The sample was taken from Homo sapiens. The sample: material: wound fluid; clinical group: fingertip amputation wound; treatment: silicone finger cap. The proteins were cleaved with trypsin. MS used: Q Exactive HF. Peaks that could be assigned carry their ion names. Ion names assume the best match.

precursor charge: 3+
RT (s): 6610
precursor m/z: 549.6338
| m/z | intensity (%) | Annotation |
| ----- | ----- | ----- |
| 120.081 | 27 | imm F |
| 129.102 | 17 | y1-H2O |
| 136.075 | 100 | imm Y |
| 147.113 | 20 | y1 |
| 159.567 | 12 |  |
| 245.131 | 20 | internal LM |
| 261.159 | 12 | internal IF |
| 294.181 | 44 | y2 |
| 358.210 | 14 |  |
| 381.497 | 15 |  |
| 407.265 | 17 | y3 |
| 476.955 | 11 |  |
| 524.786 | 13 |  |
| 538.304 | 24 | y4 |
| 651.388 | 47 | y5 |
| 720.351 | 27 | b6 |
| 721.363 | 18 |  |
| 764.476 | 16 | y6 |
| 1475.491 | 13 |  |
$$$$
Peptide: KVDFTEYLLMIFK (0.99)
Calculated monoisotopic mass: 1645.8790 Da
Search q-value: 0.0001
Protein: Hornerin (HRNR, Q86YZ3)
Protein positions: 68-80
Species: Homo sapiens
Order not fixed by the main ion series: K1-E6